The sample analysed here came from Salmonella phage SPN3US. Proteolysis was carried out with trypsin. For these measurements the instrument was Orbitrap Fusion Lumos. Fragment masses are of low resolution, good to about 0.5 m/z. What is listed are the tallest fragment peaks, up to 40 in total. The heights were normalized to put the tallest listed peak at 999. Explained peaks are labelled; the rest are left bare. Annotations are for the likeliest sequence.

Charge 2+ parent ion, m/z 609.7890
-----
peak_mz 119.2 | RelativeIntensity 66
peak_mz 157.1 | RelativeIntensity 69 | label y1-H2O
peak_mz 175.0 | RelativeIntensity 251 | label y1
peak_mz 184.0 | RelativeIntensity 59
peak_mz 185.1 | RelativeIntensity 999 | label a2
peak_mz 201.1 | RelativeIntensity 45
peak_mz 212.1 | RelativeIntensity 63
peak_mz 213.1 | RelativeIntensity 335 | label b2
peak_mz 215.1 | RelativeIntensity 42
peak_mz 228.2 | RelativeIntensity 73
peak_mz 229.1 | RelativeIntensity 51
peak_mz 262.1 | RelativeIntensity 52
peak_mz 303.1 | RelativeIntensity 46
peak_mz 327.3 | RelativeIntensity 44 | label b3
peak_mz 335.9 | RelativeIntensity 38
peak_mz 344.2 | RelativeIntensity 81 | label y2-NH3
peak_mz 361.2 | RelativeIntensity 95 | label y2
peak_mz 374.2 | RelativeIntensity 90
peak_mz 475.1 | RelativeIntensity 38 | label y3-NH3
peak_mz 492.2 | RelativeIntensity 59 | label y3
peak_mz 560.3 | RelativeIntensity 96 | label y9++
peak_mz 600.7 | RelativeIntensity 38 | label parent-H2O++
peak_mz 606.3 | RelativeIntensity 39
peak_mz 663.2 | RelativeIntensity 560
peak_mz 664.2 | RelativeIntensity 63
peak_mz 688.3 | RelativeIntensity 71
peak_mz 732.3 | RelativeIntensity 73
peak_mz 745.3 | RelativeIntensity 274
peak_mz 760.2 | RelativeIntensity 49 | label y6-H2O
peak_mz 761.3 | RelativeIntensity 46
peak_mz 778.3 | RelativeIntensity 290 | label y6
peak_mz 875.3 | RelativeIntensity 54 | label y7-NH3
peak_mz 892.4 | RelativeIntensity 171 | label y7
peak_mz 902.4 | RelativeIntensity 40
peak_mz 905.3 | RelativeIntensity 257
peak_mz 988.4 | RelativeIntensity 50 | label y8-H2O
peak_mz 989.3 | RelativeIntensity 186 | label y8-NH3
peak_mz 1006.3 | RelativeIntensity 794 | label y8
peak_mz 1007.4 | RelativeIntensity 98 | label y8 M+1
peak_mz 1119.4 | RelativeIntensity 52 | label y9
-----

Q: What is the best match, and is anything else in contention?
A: VINNNGDMWR (99%)

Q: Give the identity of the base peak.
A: The peak at m/z 185.1 comes from a2, that is, the first 2 residues (VI), charge 1+, minus CO.

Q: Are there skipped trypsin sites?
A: The peptide contains none.